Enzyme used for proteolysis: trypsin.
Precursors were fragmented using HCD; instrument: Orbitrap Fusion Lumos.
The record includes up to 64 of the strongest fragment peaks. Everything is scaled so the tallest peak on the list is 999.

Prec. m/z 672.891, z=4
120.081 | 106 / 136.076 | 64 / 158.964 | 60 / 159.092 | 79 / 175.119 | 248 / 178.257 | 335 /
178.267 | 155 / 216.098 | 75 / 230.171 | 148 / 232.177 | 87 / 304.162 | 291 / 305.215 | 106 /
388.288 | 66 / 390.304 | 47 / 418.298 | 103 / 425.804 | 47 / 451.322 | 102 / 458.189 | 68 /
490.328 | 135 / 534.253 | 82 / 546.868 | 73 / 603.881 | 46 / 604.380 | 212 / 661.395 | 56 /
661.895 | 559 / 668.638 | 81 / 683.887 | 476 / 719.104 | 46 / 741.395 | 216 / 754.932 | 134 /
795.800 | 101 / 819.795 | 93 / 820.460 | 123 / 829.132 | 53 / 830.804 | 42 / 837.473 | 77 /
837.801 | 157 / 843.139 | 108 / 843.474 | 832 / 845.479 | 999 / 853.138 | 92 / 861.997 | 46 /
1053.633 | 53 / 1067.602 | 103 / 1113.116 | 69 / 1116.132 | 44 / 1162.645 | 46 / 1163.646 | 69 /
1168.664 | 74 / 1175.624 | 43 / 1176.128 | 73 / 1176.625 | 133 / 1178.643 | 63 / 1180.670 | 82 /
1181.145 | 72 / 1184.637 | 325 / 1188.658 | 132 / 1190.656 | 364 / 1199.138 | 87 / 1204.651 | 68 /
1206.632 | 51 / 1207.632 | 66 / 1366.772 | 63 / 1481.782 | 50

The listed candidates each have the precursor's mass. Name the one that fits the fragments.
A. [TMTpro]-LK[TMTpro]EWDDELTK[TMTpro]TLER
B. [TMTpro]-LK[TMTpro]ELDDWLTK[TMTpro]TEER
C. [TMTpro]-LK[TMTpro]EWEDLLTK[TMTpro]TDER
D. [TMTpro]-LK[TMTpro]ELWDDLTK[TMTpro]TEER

Which one? B, [TMTpro]-LK[TMTpro]ELDDWLTK[TMTpro]TEER. Matches (b and y ions) = 6 for A, 18 for B, 6 for C and 13 for D.

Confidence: almost certain, 99%
Peaks accounted for: 661.895 = b6++ | 683.887 = y8++ | 304.162 = y2 | 175.119 = y1 | 741.395 = y9++ | 604.380 = b5++ | 490.328 = b3++ | 754.932 = b7++ | 305.215 = intact tag | 1067.602 = y6 | 418.298 = b1 | 795.800 = b12+++ | 534.253 = y4 | 668.638 = p-NH3++++ | 159.092 = Imm-W | 546.868 = b4++ | 1366.772 = y8 | 1481.782 = y9 | 425.804 = b2++ | 390.304 = a1 | 861.997 = b9++ | 719.104 = b10+++